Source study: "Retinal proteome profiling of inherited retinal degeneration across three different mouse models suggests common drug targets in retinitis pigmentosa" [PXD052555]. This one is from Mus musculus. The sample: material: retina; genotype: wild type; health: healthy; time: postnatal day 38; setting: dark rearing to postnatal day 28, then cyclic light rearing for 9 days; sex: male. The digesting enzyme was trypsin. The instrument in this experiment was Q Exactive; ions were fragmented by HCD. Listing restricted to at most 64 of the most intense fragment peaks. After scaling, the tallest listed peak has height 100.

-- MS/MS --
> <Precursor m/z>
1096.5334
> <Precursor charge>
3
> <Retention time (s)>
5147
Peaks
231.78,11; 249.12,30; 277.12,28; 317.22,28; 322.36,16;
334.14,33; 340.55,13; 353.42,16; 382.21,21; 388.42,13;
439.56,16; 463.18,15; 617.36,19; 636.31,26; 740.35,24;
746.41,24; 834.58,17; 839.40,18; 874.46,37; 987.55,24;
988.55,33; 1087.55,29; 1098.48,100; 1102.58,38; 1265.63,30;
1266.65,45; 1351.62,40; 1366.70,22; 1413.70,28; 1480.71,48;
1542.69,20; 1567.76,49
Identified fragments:
mz,ion
317.22,y3+
617.36,y6+
746.41,y7+
874.46,y8+
987.55,y9+
1102.58,y10+
1265.63,y11+
1366.70,y12+
1480.71,y13+
1567.76,y14+
277.12,b2+
334.14,b3+
463.18,b4+
1098.48,b10+
1351.62,b13+
740.35,b14++
839.40,y15-H2O++
249.12,a2+
636.31,internal PATHTQ
Peptide: FEGEPATHTQPGVQLQSNTYDLQESNVGLK, 0.99
Mods: none
Monoisotopic mass: 3286.5742 Da
Mass error: +1.3 ppm
Explained intensity: 69%
Bonds covered: 16 of 29
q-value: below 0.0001
Protein's organism: Mus musculus
Residues whose order the peaks leave open: F1-E2, P5-Q10, P11-V13, L15-Q16, S25-V27, G28-K30